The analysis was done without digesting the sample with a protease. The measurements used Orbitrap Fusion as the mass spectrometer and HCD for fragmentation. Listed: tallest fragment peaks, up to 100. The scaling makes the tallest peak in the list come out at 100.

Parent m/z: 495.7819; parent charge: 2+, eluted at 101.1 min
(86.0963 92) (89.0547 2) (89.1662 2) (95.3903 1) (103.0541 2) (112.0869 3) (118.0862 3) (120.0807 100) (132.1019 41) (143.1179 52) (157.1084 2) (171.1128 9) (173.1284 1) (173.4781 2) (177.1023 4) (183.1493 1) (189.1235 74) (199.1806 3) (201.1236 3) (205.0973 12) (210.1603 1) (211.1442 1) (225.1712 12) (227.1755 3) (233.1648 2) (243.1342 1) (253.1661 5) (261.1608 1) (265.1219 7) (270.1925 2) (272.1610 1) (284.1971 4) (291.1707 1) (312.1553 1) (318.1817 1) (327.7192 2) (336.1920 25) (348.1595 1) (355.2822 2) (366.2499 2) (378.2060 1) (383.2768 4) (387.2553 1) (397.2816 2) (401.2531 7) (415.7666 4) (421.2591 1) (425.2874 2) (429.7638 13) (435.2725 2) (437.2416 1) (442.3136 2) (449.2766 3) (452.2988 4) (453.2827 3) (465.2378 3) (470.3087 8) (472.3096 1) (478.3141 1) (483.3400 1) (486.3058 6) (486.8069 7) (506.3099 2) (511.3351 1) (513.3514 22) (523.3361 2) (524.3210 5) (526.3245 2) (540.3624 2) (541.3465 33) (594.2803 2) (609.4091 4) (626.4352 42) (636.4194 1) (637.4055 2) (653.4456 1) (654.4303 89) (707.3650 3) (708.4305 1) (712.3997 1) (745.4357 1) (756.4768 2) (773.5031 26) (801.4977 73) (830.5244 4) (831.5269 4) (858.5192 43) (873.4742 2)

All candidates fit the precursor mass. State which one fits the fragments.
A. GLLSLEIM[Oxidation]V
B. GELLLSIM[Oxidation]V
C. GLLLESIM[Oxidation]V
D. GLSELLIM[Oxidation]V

GLLLESIM[Oxidation]V, listed as C.

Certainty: very high, 99%
Peak annotations:
ion	m/z
imm(L/I)	86.0963
y1+	118.0862
a2+	143.1179
b2+	171.1128
y2-CH4SO+	201.1236
y2+	265.1219
b3+	284.1971
y3+	378.2060
b4+	397.2816
y4+	465.2378
b5+	526.3245
y5+	594.2803
y6+	707.3650
b7-H2O+	708.4305
b8+	873.4742
Apparently also in the isolation window: RLLSALFGI (2+, m/z 495.31): y1+ 132.1019, y2+ 189.1235, b2+ 270.1925, y3+ 336.1920, b3+ 383.2768, y4+ 449.2766, b4+ 470.3087, b5+ 541.3465, b6+ 654.4303, b7+ 801.4977, b8+ 858.5192